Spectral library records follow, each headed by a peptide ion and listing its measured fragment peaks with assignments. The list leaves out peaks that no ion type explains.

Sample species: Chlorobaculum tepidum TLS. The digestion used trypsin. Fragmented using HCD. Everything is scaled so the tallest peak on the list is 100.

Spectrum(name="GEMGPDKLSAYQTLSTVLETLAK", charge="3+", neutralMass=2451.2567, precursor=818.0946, mz_array=[187.0709, 200.1393, 201.1235, 218.1498, 270.1080, 331.2343, 344.1822, 432.2797, 561.3232, 773.4786, 874.5236, 961.5568, 986.4573, 1074.6425, 1149.5220, 1175.6875], intensity_array=[32, 38, 56, 38, 20, 23, 28, 20, 28, 46, 37, 100, 67, 26, 28, 44], ann=["b2", "y2-H2O", "y2-NH3", "y2", "internal-GPD", "y3", "internal-LET", "y4", "y5", "y7", "y8", "y9", "b10", "y10", "b11", "y11"])
ID confidence: 99%

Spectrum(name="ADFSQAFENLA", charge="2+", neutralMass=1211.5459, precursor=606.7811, mz_array=[187.0710, 203.1388, 287.1357, 334.1391, 348.1549, 391.1614, 403.1609, 421.1717, 434.2027, 531.2190, 549.2316, 602.2559, 603.2423, 620.2693, 749.3207, 767.3364, 896.3741], intensity_array=[56, 97, 58, 71, 45, 98, 48, 41, 45, 82, 79, 45, 50, 100, 45, 66, 44], ann=["b2", "y2", "internal-SQA", "b3", "internal-AFE", "internal-FEN", "b4-H2O", "b4", "internal-FSQA", "b5-H2O", "b5", "b6-H2O", "b6-NH3", "b6", "b7-H2O", "b7", "b8"])
ID confidence: 99%

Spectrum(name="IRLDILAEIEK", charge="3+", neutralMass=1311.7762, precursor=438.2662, mz_array=[185.1278, 201.0865, 201.1230, 215.1386, 225.1226, 229.1176, 243.1334, 249.6552, 253.1653, 258.1443, 270.1918, 276.1552, 314.1705, 383.2760, 385.2195, 389.2391, 443.2149, 481.2774, 498.3032, 500.2713, 518.2819, 583.3918, 589.3189, 611.3871, 696.4783, 702.4022, 724.4707, 795.5117, 924.5517], intensity_array=[3, 10, 1, 6, 1, 1, 6, 3, 5, 16, 3, 12, 9, 2, 2, 15, 2, 3, 100, 6, 9, 5, 34, 49, 3, 7, 9, 2, 1], ann=["internal-LA", "internal-AE", "internal-LD-CO", "internal-EI-CO", "internal-EI-H2O", "internal-LD", "internal-EI", "b4²⁺", "b2-NH3", "y2-H2O", "b2", "y2", "internal-LAE", "b3", "internal-RLD", "y3", "internal-AEIE", "b4-NH3", "b4", "y4-H2O", "y4", "a5", "y5", "b5", "a6", "y6", "b6", "b7", "b8"])
ID confidence: 99%